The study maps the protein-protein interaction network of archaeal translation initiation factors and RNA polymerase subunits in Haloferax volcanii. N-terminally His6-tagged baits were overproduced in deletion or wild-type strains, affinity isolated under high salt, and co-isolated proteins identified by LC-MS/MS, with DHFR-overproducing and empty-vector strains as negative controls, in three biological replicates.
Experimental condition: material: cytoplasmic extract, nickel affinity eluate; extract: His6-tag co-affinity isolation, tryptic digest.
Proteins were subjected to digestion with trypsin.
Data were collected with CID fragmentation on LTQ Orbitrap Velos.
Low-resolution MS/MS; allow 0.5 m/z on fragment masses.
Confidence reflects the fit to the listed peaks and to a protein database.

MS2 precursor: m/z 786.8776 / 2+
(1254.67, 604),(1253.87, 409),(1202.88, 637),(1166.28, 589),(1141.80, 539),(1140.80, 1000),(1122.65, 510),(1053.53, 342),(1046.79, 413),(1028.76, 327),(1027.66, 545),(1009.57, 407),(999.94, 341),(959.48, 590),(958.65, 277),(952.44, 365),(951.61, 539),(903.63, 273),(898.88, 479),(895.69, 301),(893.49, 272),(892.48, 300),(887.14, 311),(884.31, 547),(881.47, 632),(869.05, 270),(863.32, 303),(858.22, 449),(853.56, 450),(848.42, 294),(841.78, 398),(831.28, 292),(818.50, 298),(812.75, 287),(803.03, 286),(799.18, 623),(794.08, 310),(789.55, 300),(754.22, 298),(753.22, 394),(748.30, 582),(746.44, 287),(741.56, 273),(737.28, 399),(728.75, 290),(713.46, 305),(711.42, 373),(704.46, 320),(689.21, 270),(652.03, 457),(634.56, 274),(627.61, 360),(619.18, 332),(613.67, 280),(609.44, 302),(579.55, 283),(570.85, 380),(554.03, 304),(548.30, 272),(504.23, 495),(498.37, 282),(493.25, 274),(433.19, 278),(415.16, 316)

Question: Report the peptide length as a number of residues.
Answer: 15 residues long.

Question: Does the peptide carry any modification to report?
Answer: No.

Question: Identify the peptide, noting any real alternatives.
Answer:
1. EAAVENARDALLGDE, 99%

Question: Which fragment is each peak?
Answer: 433.19 = y4, 959.48 = y9, 1202.88 = y11, 841.78 = b8, 1027.66 = b10, 1140.80 = b11, 1253.87 = b12, 1028.76 = b10 13C, 1141.80 = b11 13C